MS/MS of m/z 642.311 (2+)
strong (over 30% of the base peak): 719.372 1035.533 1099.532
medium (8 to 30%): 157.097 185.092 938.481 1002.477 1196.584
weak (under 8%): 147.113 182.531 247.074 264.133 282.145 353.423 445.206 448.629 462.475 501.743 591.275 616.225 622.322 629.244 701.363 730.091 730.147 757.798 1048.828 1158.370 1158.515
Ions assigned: 157.10 is a2, 185.09 is b2, 264.13 is b3-H2O, 282.15 is b3, 501.74 is y9²⁺, 701.36 is y6, 938.48 is y9-CH4SO, 1002.48 is y9, 1035.53 is y10-CH4SO, 1099.53 is y10, 1196.58 is y11
Top hit: SPPPGM[Oxidation]GLNQNR
Conf.: fairly high, 90%
Modified residues: oxidation on M6
Chemical formula: C52H86N18O18S
Theoretical neutral mass: 1282.6088 Da
Explained intensity: 78%
Order not shown by the fragments: P4-M6, G7-R12

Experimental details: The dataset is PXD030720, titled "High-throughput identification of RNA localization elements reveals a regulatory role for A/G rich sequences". The biological material was derived from Mus musculus. The sample: material: RNA pull-down eluate from differentiated neuronal cell lysate; extract: desthiobiotinylated RNA affinity purification. Cleaved with trypsin. Instrument | Q Exactive HF. Multiply charged fragments may be listed at their singly charged m/z, since the data were charge-deconvoluted.